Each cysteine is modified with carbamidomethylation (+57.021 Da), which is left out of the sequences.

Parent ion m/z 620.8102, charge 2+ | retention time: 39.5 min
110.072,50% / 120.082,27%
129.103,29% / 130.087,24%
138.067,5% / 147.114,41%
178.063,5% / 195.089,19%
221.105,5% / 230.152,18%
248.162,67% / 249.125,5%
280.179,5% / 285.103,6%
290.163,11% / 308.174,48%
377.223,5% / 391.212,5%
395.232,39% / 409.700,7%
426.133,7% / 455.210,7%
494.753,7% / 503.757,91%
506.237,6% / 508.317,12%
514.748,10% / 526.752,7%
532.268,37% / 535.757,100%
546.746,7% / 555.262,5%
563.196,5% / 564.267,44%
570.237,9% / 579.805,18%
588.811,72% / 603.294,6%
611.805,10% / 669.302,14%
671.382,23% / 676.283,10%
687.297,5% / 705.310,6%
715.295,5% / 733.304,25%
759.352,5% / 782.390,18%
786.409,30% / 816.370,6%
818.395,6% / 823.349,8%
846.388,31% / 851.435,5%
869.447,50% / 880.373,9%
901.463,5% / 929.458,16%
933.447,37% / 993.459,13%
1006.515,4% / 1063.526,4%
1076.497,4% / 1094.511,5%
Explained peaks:
147.11: y(1) +K
248.16: y(2) +T
395.23: y(3) +F
508.32: y(4) +L
671.38: y(5) +Y
786.41: y(6) +D
933.45: y(7) +M[+15.9949]
535.76: y(8)++ +H
564.27: y(9)++ +G
308.17: b(3) +LGH
455.21: b(4) +M[+15.9949]
570.24: b(5) +D
733.30: b(6) +Y
846.39: b(7) +L
993.46: b(8) +F
1094.51: b(9) +T
129.10: y(1)-H2O
130.09: y(1)-NH3
230.15: y(2)-H2O
377.22: y(3)-H2O
869.45: y(7)-CH4SO
503.76: y(8)-CH4SO++
526.75: y(8)-H2O++
1063.53: y(9)-CH4SO
532.27: y(9)-CH4SO++
555.26: y(9)-H2O++
290.16: b(3)-H2O
391.21: b(4)-CH4SO
506.24: b(5)-CH4SO
669.30: b(6)-CH4SO
715.30: b(6)-H2O
782.39: b(7)-CH4SO
929.46: b(8)-CH4SO
1076.50: b(9)-H2O
280.18: a(3)
705.31: a(6)
818.40: a(7)
588.81: p-CH4SO++
611.81: p-H2O++
195.09: int(GH)
249.13: int(FT)
285.10: int(HM[+15.9949])
426.13: int(M[+15.9949]DY)
563.20: int(HM[+15.9949]DY)
110.07: Imm-H
120.08: Imm-F
Likeliest peptide: LGHM[+15.9949]DYLFTK (confident, 99%)
Modifications: oxidation on M4 | Calculated monoisotopic mass: 1239.5958 Da | Share of listed intensity explained: 90% | Bond coverage: 9 of 9 | From protein: Uroplakin-1a (UPK1A, O00322) | Taxon: Homo sapiens | Observed mass: 1239.606 Da

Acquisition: Material from Homo sapiens was analysed. The protease used was trypsin. Which fragmentation method? HCD.